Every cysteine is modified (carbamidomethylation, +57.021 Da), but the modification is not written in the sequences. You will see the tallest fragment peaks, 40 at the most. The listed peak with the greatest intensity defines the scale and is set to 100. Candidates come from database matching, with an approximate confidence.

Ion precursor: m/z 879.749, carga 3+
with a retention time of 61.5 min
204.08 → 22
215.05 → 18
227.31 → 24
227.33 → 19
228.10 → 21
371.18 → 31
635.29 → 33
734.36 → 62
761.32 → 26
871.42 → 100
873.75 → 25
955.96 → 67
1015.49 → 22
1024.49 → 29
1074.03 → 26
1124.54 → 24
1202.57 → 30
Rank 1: ACSATVHTLLDHEMSLHVQTCAR (90%)
Modified residues: only the fixed ones | Molecular formula: C108H177N35O36S3 | Calculated monoisotopic mass: 2636.2258 Da | Share of listed intensity explained: 76% | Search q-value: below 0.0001 | From protein: Aminopyrimidine aminohydrolase (Pden_0035, A1AY08) | Position in protein: 74-96 | Protein's organism: Paracoccus denitrificans | Precursor neutral mass: 2636.225 Da | Residues whose order the peaks leave open: A1-A4, T8-E13, M14-L16, Q19-R23
Marked peaks: 635.29 y5+, 734.36 y6+ +V, 871.42 y7+ +H, 1202.57 y10+ +MSL, 955.96 y16++, 1024.49 y17++ +H, 1074.03 y18++ +V, 1124.54 y19++ +T, 1015.49 y17-H2O++, 204.08 a2+, 873.75 p-H2O+++

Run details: Source species: Paracoccus denitrificans PD1222. The sample: strain: PD1222; material: cells; time: mid-exponential phase; extract: SDS lysate, tryptic peptides (SP3). Protease used: trypsin. Acquisition was done on Q Exactive.